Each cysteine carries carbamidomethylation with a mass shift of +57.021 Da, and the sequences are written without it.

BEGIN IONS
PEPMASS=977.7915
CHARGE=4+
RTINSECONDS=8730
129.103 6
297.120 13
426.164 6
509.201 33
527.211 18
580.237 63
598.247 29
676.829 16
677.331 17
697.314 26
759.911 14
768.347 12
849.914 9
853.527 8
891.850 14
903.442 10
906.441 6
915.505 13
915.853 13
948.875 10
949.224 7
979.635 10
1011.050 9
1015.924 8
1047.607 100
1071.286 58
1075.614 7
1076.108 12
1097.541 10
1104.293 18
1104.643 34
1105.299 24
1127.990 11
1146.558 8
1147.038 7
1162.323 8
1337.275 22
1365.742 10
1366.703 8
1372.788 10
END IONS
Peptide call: (pyro)-QGQETAVAPSLVAPALNKPKKPLTSSSAAPQRPISTQR (0.60); alternatively anything else (0.40)
Measured neutral mass: 3907.137 Da
Assigned peaks: 297.120 b3 | 426.164 b4 | 509.201 b5-H2O | 527.211 b5 | 580.237 b6-H2O | 598.247 b6 | 697.314 b7 | 768.347 b8 | 891.850 y25³⁺ | 1047.607 y30³⁺ | 1071.286 y31³⁺ | 1075.614 y20²⁺ | 1076.108 y20²⁺ iso1 | 1104.293 y32³⁺ | 1127.990 y33³⁺ | 1337.275 y25²⁺ | 1372.788 y26²⁺

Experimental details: Origin (species): Homo sapiens. Fragmented using HCD.